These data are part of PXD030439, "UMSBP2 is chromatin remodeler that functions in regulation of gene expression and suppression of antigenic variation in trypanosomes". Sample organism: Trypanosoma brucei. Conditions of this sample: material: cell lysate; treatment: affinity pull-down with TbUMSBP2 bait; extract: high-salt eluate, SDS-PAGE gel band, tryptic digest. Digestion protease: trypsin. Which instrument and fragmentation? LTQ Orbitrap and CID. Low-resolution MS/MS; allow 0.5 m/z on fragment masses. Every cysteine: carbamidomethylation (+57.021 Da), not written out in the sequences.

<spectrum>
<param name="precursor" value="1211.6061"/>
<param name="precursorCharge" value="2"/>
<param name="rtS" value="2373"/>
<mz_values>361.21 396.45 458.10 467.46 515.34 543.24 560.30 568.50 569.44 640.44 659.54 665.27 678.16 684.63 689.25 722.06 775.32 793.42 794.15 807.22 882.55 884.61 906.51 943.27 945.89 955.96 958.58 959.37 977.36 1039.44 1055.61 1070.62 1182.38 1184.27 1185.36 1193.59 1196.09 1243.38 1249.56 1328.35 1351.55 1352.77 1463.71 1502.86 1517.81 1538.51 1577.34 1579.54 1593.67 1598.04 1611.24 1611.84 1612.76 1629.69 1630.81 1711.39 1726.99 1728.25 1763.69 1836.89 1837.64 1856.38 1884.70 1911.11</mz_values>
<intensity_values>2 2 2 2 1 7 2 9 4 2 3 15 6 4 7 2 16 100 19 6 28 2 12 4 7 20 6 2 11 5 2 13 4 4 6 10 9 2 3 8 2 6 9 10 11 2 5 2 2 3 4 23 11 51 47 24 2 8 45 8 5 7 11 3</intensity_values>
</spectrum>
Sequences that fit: {"VLDALFPSVQGGTCAIPGAFGCGK": "90%"}
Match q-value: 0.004; Order not shown by the fragments: V1-L5, P7-Q10, G11-C14, G18-A19, F20-K24
Peak labels: y8+ at 793.42, b16+ at 1629.69, b16+ iso1 at 1630.81, y18+ at 1763.69, y18++ at 882.55, b16-H2O+ at 1611.84, y19++ at 955.96, y8-H2O+ at 775.32, b10+ at 1070.62, y9+ at 906.51, y10+ at 977.36, b16-H2O+ iso1 at 1612.76, y5+ at 568.50, y15-NH3+ at 1463.71, b19-H2O+ at 1836.89, y14+ at 1352.77, y5+ iso1 at 569.44, y19+ at 1911.11, b6+ at 659.54, b17+ at 1726.99